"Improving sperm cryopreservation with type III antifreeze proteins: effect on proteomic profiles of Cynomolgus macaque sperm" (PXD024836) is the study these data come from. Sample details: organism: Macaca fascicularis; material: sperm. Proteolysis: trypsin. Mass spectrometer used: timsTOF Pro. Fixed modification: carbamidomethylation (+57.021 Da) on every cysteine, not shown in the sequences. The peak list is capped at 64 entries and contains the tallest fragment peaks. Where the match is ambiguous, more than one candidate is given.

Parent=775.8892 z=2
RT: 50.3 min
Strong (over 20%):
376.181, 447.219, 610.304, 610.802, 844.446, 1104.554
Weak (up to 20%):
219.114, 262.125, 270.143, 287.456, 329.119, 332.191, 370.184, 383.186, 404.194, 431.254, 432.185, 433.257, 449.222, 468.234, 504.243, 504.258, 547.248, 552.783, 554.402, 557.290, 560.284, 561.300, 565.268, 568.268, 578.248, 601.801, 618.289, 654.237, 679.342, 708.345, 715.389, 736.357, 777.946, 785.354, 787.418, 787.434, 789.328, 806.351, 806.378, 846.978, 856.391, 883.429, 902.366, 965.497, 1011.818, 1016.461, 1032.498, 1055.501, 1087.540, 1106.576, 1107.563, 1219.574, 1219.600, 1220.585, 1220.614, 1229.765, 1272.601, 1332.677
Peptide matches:
  AFLDPYGNLEQVGK [secure]
Elemental formula: C71H107N17O22
Monoisotopic mass: 1549.7777 Da
Explained intensity: 51%
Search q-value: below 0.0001
Assignments:
1104.55: y10
447.22: b4
376.18: int(FLD)
610.80: y11²⁺ M+1
844.45: y8
610.30: y11²⁺
552.78: y10²⁺
1332.68: y12
504.26: y9²⁺
432.19: int(PYGN)
431.25: y4
219.11: b2
1087.54: y10-NH3
787.43: y7
1220.61: y11 M+1
332.19: b3
1219.60: y11